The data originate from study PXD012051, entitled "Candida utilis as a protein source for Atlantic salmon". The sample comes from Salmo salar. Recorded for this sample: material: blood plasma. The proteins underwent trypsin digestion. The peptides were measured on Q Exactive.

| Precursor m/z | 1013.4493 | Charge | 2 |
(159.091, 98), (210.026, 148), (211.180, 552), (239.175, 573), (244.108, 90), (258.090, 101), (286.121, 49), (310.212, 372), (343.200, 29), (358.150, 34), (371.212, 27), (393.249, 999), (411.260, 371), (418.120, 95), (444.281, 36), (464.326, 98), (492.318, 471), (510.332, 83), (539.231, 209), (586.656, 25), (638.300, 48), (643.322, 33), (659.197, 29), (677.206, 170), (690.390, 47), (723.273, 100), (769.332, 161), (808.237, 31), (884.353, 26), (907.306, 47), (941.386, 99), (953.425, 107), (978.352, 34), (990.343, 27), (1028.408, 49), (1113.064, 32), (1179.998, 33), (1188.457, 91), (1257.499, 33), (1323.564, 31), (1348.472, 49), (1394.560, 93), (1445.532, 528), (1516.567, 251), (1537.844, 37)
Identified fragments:
mz,ion
211.180,a2
239.175,b2
258.090,int. PC[Carbamidomethyl]
310.212,b3
343.200,int. ATVA
393.249,b4-H2O
411.260,b4
418.120,int. PC[Carbamidomethyl]C[Carbamidomethyl]
492.318,b5-H2O
510.332,b5
539.231,y4
638.300,y5
723.273,y12(2+)
769.332,y6
941.386,y8
1028.408,y9
1188.457,y10
1348.472,y11
1445.532,y12
1516.567,y13
Potential peptides:
- [Delta:H(2)C(2)]-IVATVAPC[Carbamidomethyl]C[Carbamidomethyl]SGDMVTC[Carbamidomethyl]MK: good, 90%
Theoretical neutral mass: 2024.8862 Da
Precursor error: -1.1 ppm
Explained intensity: 79%
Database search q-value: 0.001
Order not shown by the fragments: I1-V2, G11-D12, T15-K18